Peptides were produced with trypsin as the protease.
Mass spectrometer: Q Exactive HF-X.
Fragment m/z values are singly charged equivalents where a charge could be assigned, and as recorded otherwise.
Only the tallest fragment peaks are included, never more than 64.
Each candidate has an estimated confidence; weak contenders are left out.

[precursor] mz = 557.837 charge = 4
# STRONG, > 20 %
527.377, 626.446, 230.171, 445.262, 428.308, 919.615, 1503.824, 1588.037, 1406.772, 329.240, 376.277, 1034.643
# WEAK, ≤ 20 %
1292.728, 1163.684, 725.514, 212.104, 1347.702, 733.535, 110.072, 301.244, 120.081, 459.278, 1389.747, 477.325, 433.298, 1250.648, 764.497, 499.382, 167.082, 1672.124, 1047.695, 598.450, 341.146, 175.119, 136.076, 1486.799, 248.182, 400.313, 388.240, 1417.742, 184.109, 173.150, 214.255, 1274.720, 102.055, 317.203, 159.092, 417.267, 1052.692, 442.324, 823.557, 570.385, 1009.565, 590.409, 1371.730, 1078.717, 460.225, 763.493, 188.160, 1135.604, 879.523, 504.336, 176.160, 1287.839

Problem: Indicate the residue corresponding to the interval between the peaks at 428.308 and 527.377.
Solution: gap=99.069; residue=valine (V); residue mass=99.068

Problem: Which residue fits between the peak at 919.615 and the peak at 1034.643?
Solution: A difference of 115.028 is observed; it matches aspartate (D), residue mass 115.027.

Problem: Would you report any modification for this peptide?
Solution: Yes, specifically a TMT 6/10/11-plex tag on the N-terminus, a TMT 6/10/11-plex tag on K12 and a TMT 6/10/11-plex tag on K13.

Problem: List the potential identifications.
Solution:
1. [TMT6plex]-VVVVVPNEEDWK[TMT6plex]K[TMT6plex] [0.99]

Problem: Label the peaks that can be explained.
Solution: 102.055 = immonium E, 159.092 = immonium W, 184.109 = internal PN-CO, 212.104 = internal PN, 230.171 = cleaved tag, 301.244 = a1, 329.240 = b1, 341.146 = internal PNE, 376.277 = y1, 400.313 = a2, 428.308 = b2, 499.382 = a3, 527.377 = b3, 598.450 = a4, 626.446 = b4, 725.514 = b5, 733.535 = y2, 919.615 = y3, 1034.643 = y4, 1163.684 = y5, 1274.720 = y6-H2O, 1292.728 = y6, 1389.747 = y7-NH3, 1406.772 = y7, 1486.799 = y8-NH3, 1503.824 = y8

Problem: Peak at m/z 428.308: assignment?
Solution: The identity of the m/z 428.308 peak is b2: the first 2 residues (VV), charge 1+.

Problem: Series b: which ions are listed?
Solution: b1, b2, b3, b4 and b5.